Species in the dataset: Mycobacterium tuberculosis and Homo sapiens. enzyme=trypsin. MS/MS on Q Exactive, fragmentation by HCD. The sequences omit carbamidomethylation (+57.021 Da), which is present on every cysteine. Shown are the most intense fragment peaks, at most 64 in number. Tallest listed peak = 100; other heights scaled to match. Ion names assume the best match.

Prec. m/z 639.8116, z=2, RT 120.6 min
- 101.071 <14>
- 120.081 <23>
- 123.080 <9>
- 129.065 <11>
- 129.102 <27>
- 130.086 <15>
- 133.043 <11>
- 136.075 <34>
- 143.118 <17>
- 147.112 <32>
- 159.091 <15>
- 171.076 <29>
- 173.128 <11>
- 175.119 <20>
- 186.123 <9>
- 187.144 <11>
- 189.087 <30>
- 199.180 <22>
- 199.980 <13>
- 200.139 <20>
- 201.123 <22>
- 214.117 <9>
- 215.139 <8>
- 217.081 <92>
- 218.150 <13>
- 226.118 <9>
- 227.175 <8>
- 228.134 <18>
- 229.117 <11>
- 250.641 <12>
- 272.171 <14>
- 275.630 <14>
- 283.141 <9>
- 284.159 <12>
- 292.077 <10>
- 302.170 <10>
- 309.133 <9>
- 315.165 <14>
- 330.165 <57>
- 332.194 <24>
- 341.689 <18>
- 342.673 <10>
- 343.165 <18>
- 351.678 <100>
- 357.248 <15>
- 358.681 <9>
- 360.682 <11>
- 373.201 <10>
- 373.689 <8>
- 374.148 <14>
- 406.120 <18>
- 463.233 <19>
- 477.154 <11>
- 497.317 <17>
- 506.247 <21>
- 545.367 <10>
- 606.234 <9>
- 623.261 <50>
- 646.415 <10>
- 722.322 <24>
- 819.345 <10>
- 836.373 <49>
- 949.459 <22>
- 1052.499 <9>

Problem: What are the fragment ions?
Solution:
147.112 → y1 +K
218.150 → y2 +A
332.194 → y3 +N
463.233 → y4 +M
623.261 → y5 +C
836.373 → y7 +NV
949.459 → y8 +L
217.081 → b2 +TD
330.165 → b3 +L
129.102 → y1-H2O
130.086 → y1-NH3
200.139 → y2-H2O
201.123 → y2-NH3
315.165 → y3-NH3
606.234 → y5-NH3
819.345 → y7-NH3
189.087 → a2
302.170 → a3
374.148 → int. NVC
406.120 → int. CMN
477.154 → int. CMNA
133.043 → Imm-C(cam)

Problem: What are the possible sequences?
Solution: TDLLNVCMNAK
Assignment confidence: 0.99

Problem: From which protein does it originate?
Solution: Folate receptor gamma (FOLR3, P41439, Homo sapiens), residues 31 to 41.